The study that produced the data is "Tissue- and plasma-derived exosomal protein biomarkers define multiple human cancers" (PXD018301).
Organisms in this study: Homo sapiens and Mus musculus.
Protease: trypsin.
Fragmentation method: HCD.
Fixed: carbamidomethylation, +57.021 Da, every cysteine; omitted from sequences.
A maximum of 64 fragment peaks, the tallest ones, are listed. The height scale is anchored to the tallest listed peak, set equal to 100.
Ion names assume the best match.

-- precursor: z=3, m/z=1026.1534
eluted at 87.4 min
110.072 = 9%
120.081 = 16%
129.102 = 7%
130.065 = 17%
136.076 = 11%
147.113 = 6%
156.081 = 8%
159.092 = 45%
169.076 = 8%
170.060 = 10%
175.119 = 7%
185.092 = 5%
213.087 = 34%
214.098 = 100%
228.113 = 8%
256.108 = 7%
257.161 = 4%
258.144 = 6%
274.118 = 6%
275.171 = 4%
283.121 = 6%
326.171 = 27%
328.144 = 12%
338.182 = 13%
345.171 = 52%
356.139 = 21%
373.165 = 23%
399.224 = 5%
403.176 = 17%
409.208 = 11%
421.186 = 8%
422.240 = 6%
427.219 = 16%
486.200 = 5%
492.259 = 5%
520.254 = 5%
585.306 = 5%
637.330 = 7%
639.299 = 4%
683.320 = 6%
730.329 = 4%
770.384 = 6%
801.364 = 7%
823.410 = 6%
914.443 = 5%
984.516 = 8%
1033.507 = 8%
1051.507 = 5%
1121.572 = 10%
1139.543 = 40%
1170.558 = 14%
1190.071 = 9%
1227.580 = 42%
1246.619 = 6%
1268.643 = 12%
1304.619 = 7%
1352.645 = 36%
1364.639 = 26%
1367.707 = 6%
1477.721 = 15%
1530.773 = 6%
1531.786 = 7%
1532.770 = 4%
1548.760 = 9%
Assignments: y1 at 175.119, y2 at 338.182, y5 at 637.330, y6 at 823.410, y9 at 1170.558, y10 at 1227.580, y11 at 1364.639, y12 at 1477.721, y13 at 1548.760, y17++ at 1033.507, y19++ at 1139.543, y20++ at 1190.071, y21++ at 1246.619, y23++ at 1352.645, b2 at 373.165, a2 at 345.171, int PS at 185.092, int PD at 213.087, int PDL at 326.171, int PDLT at 427.219, int PDLC at 486.200, int YWGL at 520.254, int PDLTPD at 639.299, int PDLCML at 730.329, immonium H at 110.072, immonium Y at 136.076, immonium W at 159.092
ID: WWPDLTPDLCMLALHGPSYWGLEYR, probability 0.99
Chemical formula: C145H202N34O37S2
Error: -0.9 ppm
Share of listed intensity explained: 55%
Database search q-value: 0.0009
Order taken from the database: P3-D4, P7-D8, L9-L12, P17-Y19, G21-E23